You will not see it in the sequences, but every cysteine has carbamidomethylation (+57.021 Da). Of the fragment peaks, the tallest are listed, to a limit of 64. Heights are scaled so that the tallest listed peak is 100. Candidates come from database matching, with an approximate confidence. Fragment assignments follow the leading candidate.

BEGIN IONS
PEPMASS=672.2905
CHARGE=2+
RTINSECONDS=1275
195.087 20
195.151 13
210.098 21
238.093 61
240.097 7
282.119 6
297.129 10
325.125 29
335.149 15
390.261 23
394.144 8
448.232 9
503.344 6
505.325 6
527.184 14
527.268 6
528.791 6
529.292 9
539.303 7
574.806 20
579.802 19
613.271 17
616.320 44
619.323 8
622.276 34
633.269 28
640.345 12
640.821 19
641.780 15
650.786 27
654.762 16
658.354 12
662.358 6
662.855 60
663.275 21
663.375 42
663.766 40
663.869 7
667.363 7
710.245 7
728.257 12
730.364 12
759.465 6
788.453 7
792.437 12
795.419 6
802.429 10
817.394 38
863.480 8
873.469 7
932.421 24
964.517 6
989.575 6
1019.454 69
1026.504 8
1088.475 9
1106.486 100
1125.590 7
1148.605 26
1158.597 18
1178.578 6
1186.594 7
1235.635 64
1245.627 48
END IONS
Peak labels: 335.149: y(2) +CR, 448.232: y(3) +I, 616.320: y(5) +PA, 730.364: y(6) +N, 817.394: y(7) +S, 932.421: y(8) +D, 1019.454: y(9) +S, 1106.486: y(10) +S, 622.276: y(11)²⁺ +H, 238.093: b(2) +(carb)-GH, 325.125: b(3) +S, 527.184: b(5) +SD, 728.257: b(7) +SN, 1088.475: y(10)-H2O, 613.271: y(11)-H2O²⁺, 394.144: b(4)-H2O, 710.245: b(7)-H2O, 210.098: a(2), 297.129: a(3)
Top hit: (carb)-GHSSDSNPAICR [firm, 99%]
PTMs: carbamylation on the N-terminus | Theoretical neutral mass: 1342.5684 Da | Error: -1.5 ppm | Intensity explained: 43% | Protein: RRP12-like protein (RRP12, Q5JTH9) | Position in protein: 21-32 | Protein's organism: Homo sapiens | Order taken from the database: P8-A9, C11-R12

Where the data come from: The sample derives from Homo sapiens. Recorded for this sample: strain: BT-474; material: cultured breast cancer cells; extract: full proteome, hydrophilic strong anion exchange fractionation; fraction: 4. Protease for the digest: trypsin. Method used for fragmentation: HCD.